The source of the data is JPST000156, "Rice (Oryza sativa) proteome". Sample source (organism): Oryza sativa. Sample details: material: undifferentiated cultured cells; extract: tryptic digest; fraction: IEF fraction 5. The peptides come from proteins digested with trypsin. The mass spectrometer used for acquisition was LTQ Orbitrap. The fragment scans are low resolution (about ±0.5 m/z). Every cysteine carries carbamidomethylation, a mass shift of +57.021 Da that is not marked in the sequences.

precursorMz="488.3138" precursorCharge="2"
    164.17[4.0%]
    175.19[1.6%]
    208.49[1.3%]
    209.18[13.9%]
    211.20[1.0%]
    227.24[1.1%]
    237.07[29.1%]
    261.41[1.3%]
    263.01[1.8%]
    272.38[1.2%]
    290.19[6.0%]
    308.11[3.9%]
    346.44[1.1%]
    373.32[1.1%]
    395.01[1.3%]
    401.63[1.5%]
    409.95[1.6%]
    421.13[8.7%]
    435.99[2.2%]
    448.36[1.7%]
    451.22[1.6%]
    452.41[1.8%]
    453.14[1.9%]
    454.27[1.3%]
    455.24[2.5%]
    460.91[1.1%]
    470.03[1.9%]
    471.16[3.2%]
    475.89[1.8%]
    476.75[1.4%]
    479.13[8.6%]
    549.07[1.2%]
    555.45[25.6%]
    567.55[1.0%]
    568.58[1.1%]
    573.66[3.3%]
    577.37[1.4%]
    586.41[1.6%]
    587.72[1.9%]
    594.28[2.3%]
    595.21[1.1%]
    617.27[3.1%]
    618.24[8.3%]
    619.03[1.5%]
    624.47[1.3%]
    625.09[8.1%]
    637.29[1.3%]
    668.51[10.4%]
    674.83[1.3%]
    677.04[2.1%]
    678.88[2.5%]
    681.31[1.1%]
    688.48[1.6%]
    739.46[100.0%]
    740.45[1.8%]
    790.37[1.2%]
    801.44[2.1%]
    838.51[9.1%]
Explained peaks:
ion	m/z
y5	555.45
y6 +L	668.51
y7 +A	739.46
y8 +V	838.51
b2 +HV	237.07
b3 +A	308.11
b4 +L	421.13
b8	801.44
b3-H2O	290.19
a2	209.18
precursor-H2O 2+	479.13
y7 M+1	740.45
ID: HVALPGLIR
Probability: 99%
Also possible: none in contention
Modifications: none; Formula: C45H78N14O10; Precursor mass error: +10.8 ppm; Matched intensity: 71%; Source protein: Os02g0717300 protein (Os02g0717300, A0A0P0VNQ6); Position in protein: 42-50; Protein's organism: Oryza sativa; Precursor neutral mass: 974.613 Da; Residues the ladder does not order: P5-I8